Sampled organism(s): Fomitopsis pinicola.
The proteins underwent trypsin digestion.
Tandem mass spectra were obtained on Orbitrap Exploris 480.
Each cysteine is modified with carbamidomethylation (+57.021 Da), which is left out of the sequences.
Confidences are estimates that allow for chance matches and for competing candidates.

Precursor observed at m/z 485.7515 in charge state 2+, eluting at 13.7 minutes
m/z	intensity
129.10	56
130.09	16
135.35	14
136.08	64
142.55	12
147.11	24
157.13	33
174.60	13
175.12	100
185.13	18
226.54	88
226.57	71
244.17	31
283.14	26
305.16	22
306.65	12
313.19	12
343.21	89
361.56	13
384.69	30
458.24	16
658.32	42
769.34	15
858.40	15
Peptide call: LAQAEDPAR
Confidence: 0.99
Formula: C40H67N13O15
Monoisotopic mass: 969.4880 Da
Precursor error: +0.5 ppm
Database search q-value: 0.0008
Source protein: DUF2264 domain-containing protein (FOMPIDRAFT_1061956, S8E1K3)
Protein positions: 227-235
Order not shown by the fragments: L1-A2, A4-E5, P7-A8
Assigned peaks:
| m/z | ion |
|---|---|
| 175.12 | y1 |
| 343.21 | y3 |
| 458.24 | y4 |
| 658.32 | y6 |
| 185.13 | b2 |
| 313.19 | b3 |
| 769.34 | y7-NH3 |
| 384.69 | y7-H2O^2 |
| 157.13 | a2 |